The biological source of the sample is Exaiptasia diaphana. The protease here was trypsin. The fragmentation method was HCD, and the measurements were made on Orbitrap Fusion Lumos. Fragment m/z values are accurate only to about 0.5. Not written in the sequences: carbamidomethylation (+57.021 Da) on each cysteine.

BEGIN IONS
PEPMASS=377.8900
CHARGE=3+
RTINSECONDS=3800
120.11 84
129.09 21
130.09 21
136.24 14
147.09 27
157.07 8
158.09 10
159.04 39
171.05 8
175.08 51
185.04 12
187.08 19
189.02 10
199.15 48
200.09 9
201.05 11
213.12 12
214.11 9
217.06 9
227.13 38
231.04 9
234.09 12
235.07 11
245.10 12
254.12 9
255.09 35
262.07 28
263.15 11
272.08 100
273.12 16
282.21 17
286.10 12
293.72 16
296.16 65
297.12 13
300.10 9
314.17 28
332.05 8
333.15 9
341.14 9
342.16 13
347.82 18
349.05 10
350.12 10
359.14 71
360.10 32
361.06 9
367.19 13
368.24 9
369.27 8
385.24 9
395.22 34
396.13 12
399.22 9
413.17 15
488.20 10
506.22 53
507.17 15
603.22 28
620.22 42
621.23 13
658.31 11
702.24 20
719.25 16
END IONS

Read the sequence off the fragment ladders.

In neutral form, the 3+ precursor at m/z 377.8900 has a mass of 1130.648 Da.

y-ion series, C-terminus onward, starting at 19.018 (water plus a proton):
y1 175.08: +156.06 = R
y2 272.08: +97.00 = P
y3 359.14: +87.06 = S
y4 506.22: +147.08 = F
y5 620.22: +114.00 = N
y6 719.25: +99.03 = V
Last y ion to whole peptide (MH+): 412.41 = a stretch that the mass alone does not identify

Beginning at a proton (1.007), read the b ions from the N-terminus:
b2 227.13: +226.12 = a gap that may be E + P, or L/I + L/I (this step gives no order)
b3 314.17: +87.04 = S
b4 413.17: +99.00 = V

From these steps alone: {226.12}SVVNFSPR.

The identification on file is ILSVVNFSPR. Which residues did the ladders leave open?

- IL: calculated 226.168, observed 226.12
The peptide's calculated mass is 1130.645 Da.

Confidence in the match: secure
Fragment assignments: 120.11 is immonium F, 157.07 is y1-H2O, 175.08 is y1, 199.15 is a2, 227.13 is b2, 255.09 is y2-NH3, 272.08 is y2, 296.16 is b3-H2O, 314.17 is b3, 341.14 is y3-H2O, 342.16 is y3-NH3, 359.14 is y3, 385.24 is a4, 395.22 is b4-H2O, 396.13 is b4-H2O isotope, 413.17 is b4, 488.20 is y4-H2O, 506.22 is y4, 507.17 is y4 isotope, 620.22 is y5, 621.23 is y5 isotope, 719.25 is y6